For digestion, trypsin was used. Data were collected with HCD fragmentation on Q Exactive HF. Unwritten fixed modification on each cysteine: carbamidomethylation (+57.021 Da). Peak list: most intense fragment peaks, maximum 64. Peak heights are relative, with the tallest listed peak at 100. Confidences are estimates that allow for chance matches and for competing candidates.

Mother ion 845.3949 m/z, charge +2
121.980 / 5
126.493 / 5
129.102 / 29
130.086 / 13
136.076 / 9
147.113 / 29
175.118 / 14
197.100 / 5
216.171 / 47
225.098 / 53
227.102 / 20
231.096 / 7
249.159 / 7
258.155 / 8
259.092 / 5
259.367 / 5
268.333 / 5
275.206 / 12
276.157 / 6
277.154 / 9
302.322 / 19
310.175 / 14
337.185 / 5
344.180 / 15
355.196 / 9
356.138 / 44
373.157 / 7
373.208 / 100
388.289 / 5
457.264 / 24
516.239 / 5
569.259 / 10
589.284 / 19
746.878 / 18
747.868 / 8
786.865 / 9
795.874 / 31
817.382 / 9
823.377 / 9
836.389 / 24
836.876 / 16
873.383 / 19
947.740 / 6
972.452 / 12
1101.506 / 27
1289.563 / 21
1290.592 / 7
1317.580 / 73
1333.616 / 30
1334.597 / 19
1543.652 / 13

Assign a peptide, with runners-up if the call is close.
TREEEVEVESEPEK [very high]

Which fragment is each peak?
y1-H2O	129.102
y1-NH3	130.086
y1	147.113
internal EP	227.102
internal EE-CO	231.096
b2	258.155
internal EE	259.092
y2	276.157
y3-H2O	355.196
y3	373.208
b4	516.239
y5	589.284
y7	817.382
p-H2O^2	836.389
p-NH3^2	836.876
b7	873.383
b8	972.452
b9	1101.506
b11	1317.580
b13	1543.652

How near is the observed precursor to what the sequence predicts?
+0.7 ppm, based on a calculated m/z of 845.3943.

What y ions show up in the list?
y1, y2, y3, y5 and y7.

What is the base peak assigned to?
That's y3 at m/z 373.208, in other words the last 3 residues (PEK), charge 1+.